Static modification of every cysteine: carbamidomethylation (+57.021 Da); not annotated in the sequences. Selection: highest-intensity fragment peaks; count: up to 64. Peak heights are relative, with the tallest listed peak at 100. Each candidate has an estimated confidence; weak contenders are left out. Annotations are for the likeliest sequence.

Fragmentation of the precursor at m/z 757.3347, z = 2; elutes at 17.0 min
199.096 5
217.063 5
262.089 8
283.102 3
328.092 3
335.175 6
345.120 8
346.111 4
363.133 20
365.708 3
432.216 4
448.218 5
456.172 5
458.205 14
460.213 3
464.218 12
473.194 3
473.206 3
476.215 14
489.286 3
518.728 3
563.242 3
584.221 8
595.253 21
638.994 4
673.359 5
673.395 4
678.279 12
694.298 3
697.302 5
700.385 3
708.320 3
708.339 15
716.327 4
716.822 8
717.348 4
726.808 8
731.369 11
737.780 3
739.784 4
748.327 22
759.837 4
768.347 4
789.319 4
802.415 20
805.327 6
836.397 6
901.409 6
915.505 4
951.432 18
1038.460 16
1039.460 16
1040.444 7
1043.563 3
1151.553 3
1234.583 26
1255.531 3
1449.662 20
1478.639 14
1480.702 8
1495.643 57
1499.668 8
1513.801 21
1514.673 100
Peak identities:
b2	262.089
y3	335.175
b3-H2O	345.120
b3-NH3	346.111
b3	363.133
b4-H2O	458.205
y4	464.218
b4	476.215
b5	563.242
y5	595.253
b6	678.279
y6	708.339
prec-H2O 2+	748.327
b7-NH3	789.319
y7	836.397
b8-H2O	901.409
y8	951.432
y9	1038.460
y9 isotope	1039.460
y10	1151.553
y11-H2O	1234.583
Proposed sequence: M(ox)NTISDQIMEGMK (0.99)
Modifications: oxidation on M1
Elemental formula: C60H104N16O23S3
Calculated monoisotopic mass: 1512.6622 Da
Error: -4.9 ppm
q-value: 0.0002
From protein: GatB/YqeY domain protein (Amuc_0067, B2ULC3)
Taxon: Akkermansia muciniphila
Precursor neutral mass: 1512.655 Da
Peptide ends: one end was not made by the enzyme
Residues the ladder does not order: M1-N2, G11-K13

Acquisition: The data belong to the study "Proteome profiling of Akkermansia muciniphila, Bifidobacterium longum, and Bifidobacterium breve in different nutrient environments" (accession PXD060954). The sample under study is from Akkermansia muciniphila ATCC BAA-835. Enzyme used for proteolysis: trypsin. MS used: timsTOF Pro.